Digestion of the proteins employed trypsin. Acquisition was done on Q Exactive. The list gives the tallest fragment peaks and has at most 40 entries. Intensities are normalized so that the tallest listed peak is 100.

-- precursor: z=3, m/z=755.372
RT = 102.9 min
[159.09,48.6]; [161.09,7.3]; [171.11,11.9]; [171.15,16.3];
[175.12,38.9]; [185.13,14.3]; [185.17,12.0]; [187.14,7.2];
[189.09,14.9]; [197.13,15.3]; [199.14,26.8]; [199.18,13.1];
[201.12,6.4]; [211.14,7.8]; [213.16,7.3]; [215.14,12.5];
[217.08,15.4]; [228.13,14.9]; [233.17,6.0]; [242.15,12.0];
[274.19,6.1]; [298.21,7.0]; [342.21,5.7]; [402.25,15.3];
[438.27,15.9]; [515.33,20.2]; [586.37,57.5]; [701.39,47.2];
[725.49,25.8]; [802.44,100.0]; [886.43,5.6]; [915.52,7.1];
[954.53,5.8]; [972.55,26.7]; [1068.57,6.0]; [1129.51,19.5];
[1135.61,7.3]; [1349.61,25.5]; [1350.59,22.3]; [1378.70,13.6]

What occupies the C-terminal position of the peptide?
R, that is, arginine.

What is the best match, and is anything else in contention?
STWNFHLGGEYGITDALQVR
ID confidence: 0.99

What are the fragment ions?
imm. W	159.09
a2+	161.09
internal LG	171.11
y1+	175.12
internal AL	185.13
internal IT-CO	187.14
b2+	189.09
internal IT-H2O	197.13
internal IT	215.14
internal TD	217.08
internal QV	228.13
internal LQ	242.15
y2+	274.19
y3+	402.25
y4+	515.33
y5+	586.37
y6+	701.39
y7+	802.44
b7+	886.43
y8+	915.52
y9-H2O+	954.53
y9+	972.55
b10+	1129.51
y10+	1135.61
b12+	1349.61
y13+	1378.70